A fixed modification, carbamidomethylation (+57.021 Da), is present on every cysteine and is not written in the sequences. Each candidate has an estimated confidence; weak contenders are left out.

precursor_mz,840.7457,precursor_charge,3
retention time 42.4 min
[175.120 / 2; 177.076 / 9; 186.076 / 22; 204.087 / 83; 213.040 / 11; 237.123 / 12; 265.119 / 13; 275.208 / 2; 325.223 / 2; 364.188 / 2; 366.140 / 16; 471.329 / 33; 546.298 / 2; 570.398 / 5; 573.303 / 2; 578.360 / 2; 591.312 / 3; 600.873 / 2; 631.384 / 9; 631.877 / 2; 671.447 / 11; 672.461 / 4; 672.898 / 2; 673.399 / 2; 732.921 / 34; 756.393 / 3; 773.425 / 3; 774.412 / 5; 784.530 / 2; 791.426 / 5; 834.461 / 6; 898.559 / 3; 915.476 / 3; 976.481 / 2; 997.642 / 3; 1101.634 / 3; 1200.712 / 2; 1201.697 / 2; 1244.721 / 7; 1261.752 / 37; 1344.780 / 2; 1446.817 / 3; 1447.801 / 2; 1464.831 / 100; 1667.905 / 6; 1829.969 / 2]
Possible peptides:
#1 TYVNITVPVKK, glycosylated (about 1257 Da of glycan, composition uncertain), taking the precursor as the M+1 isotope peak	0.90
Observed mass: 2519.215 Da
Labelled peaks: 1464.831 (Y1) | 204.087 (HexNAc oxonium) | 1261.752 (Y0) | 732.921 (Y1^2) | 471.329 (y4) | 186.076 (HexNAc-H2O oxonium) | 366.140 (HexHexNAc oxonium) | 265.119 (b2) | 237.123 (a2) | 671.447 (y6) | 631.384 (Y0^2) | 834.461 (Y2^2) | 1667.905 (Y2) | 570.398 (y5) | 774.412 (b7-17) | 791.426 (b7) | 773.425 (b7-18) | 997.642 (y9) | 591.312 (b5) | 325.223 (int(PVK)) | 275.208 (y2) | 364.188 (b3) | 1829.969 (Y3) | 784.530 (y7) | 573.303 (b5-18)

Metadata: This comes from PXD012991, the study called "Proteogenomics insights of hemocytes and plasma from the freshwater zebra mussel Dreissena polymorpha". The sample originates from Dreissena polymorpha. Digested with trypsin. Instrument = Q Exactive.